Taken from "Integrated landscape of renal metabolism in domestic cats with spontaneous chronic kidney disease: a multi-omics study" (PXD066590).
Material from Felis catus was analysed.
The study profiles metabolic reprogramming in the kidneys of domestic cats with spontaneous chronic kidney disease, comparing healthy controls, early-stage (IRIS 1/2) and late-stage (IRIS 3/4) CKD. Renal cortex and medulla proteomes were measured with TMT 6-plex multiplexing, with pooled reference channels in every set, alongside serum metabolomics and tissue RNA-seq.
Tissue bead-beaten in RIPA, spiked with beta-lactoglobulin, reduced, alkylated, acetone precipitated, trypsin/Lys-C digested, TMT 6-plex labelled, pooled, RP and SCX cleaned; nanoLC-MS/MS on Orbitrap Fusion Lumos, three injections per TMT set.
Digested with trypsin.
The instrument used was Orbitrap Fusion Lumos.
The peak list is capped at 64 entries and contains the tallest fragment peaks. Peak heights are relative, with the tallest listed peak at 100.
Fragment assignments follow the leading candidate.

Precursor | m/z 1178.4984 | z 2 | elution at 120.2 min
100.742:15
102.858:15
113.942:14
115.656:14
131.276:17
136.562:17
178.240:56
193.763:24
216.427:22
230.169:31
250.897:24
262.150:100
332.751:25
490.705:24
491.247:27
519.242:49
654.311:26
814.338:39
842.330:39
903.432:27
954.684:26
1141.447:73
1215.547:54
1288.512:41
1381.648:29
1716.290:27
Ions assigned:
intact tag	230.17
y2	262.15
a2	491.25
b2	519.24
a3	654.31
a4	814.34
b4	842.33
b7	1141.45
y10	1215.55
b8	1288.51
First choice: [+229.1629]-EC[+57.0215]YC[+57.0215]PSDFPSALYC[+57.0215]DSR
Probability correct: 90%
Modifications: a TMT 6/10/11-plex tag on the N-terminus, carbamidomethylation on C2, carbamidomethylation on C4 and carbamidomethylation on C14 | Chemical formula: C97[13C]4H147N24[15N]O34S3 | Share of listed intensity explained: 56% | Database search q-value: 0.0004 | Source protein: LRRNT domain-containing protein (PRELP, A0ABI7XYS0) | Organism: Felis catus | Neutral mass: 2354.982 Da